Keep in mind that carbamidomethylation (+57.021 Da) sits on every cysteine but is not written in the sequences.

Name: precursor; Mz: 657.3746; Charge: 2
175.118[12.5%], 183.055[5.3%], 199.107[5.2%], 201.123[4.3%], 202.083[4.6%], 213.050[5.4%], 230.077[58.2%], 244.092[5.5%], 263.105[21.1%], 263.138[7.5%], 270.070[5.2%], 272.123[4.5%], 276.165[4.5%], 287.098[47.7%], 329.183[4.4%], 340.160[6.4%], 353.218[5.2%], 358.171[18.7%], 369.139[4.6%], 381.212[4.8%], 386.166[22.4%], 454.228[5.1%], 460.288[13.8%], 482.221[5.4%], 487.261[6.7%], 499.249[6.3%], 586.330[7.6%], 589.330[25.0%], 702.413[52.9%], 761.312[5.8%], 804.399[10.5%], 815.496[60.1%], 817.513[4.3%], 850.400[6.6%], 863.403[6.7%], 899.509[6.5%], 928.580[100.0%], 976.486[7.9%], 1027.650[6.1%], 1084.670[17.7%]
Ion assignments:
175.118,y1 +R
276.165,y2 +T
460.288,y4 +AL
589.330,y5 +Q(deam)
702.413,y6 +L
815.496,y7 +L
928.580,y8 +L
1027.650,y9 +V
1084.670,y10 +G
230.077,b2 +ND
287.098,b3 +G
386.166,b4 +V
499.249,b5 +L
213.050,b2-NH3
270.070,b3-NH3
369.139,b4-NH3
482.221,b5-NH3
202.083,a2
358.171,a4
272.123,int. DGV
Call: NDGVLLLQ(deam)ALTR
Confidence: high
Modified residues: deamidation on Q8; Chemical formula: C57H100N16O19; Monoisotopic mass: 1312.7351 Da; Mass error: -0.3 ppm; Source protein: General vesicular transport factor p115 (USO1, O60763); Location: 184-195; Taxon: Homo sapiens; Order not fixed by the main ion series: N1-D2, A9-L10

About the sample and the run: Sample organism: Homo sapiens. Conditions of this sample: run type: fraction series; strain: Jurkat; material: cell lysate; extract: ubiquitinated peptides (COFRADIC enrichment); method: Q Exactive. Digestion: trypsin. The method of fragmentation was HCD.